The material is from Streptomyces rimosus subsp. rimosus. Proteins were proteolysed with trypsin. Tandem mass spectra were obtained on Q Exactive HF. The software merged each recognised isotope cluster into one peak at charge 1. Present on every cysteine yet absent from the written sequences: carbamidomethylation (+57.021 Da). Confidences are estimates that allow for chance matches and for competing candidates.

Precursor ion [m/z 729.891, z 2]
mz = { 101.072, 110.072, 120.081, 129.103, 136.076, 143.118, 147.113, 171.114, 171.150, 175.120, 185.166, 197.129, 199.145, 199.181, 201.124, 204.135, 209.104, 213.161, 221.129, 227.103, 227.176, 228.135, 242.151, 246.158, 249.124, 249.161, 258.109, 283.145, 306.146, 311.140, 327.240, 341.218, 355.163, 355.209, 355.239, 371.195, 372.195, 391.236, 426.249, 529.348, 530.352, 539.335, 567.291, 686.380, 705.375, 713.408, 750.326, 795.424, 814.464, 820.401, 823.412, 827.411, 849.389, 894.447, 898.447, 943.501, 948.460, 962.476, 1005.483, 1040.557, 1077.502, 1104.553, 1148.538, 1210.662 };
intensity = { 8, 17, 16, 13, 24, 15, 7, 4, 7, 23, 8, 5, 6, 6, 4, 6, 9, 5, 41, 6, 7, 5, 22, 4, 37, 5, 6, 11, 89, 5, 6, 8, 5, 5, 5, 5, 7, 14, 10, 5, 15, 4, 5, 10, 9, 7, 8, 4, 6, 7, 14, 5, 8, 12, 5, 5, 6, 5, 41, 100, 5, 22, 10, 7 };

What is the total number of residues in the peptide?
13 residues long.

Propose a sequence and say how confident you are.
  TFGIPEQFLAHAK: almost certain

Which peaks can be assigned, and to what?
* 147.113 = y1
* 355.209 = y3
* 426.249 = y4
* 539.335 = y5
* 814.464 = y7
* 943.501 = y8
* 1040.557 = y9
* 1210.662 = y11
* 249.124 = b2
* 306.146 = b3
* 129.103 = y1-H2O
* 201.124 = y2-NH3
* 221.129 = a2
* 143.118 = GI-CO internal
* 171.114 = GI internal
* 209.104 = AH internal
* 227.103 = PE internal
* 258.109 = EQ internal
* 355.163 = PEQ internal
* 101.072 = immonium Q
* 110.072 = immonium H
* 120.081 = immonium F

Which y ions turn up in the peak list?
y1, y3, y4, y5, y7, y8, y9 and y11.